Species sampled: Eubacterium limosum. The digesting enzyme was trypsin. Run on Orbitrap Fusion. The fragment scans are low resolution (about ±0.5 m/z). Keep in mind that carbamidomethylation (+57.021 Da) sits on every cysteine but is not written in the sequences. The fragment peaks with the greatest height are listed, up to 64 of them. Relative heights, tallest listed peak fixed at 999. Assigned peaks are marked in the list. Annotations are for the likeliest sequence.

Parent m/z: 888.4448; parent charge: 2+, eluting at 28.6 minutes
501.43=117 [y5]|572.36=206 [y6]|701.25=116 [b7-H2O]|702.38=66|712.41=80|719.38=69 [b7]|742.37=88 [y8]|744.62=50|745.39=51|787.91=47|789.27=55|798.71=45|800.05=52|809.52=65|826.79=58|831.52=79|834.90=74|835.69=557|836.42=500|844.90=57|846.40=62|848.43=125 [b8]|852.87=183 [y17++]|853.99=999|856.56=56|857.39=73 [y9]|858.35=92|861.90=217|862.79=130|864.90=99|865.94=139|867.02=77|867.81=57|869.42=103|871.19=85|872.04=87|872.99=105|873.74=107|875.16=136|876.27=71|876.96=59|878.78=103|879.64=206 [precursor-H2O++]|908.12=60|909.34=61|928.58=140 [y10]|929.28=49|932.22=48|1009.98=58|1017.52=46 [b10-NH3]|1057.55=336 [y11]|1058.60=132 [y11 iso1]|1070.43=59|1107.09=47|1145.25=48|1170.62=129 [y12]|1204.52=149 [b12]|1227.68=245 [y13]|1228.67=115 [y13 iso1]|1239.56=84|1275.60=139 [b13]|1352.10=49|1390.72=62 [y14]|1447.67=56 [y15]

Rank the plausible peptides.
* AQEGYGIEADGIAGPVTK (prob. 99%)

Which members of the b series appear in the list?
b7, b8, b12 and b13.

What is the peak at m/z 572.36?
m/z 572.36, ion y6, the last 6 residues (AGPVTK), charge 1+.

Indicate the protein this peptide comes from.
Zinc D-Ala-D-Ala carboxypeptidase (B2M23_03425, A0AAC9QS05), residues 37 to 54; number of other genes with the same peptide: 1.

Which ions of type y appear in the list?
y5, y6, y8, y9, y10, y11, y12, y13, y14, y15 and y17.